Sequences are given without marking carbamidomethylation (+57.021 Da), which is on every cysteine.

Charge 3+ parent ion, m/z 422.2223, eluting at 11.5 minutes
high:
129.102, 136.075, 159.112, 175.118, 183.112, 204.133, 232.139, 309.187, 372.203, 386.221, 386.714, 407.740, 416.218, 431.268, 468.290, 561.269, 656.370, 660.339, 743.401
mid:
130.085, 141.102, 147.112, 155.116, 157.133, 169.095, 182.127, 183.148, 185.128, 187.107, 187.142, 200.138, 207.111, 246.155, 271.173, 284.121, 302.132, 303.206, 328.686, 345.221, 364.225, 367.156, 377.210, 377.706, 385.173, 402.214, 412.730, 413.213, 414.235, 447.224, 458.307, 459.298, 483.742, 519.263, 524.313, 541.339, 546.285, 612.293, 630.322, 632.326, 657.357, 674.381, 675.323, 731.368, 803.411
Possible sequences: {"QVAYKEDQVGK": "almost certain, 99%"}
PTMs: none
Chemical formula: C55H89N15O19
Monoisotopic mass: 1263.6459 Da
Precursor mass error: -0.7 ppm
Backbone bonds with an ion: 9 of 10
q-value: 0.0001
Protein: Adenylyltransferase and sulfurtransferase MOCS3 (moc-3, O44510)
Protein's organism: Caenorhabditis elegans
Order not shown by the fragments: Q1-V2
Annotation: 129.102: y1-H2O; 130.085: y1-NH3; 136.075: immonium Y; 147.112: y1; 187.107: y2-NH3; 200.138: a2; 204.133: y2; 271.173: a3; 303.206: y3; 402.214: y7²⁺; 414.235: y4-NH3; 416.218: parent-H2O³⁺; 431.268: y4; 483.742: y8²⁺; 519.263: y9²⁺; 546.285: y5; 675.323: y6; 803.411: y7

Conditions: Sample source (organism): Caenorhabditis elegans. Recorded for this sample: material: embryos; treatment: heat stress (26 °C); extract: GFP-Trap immunoprecipitation. The proteins underwent trypsin digestion. MS2 spectra: HCD, acquired on Orbitrap Exploris 480.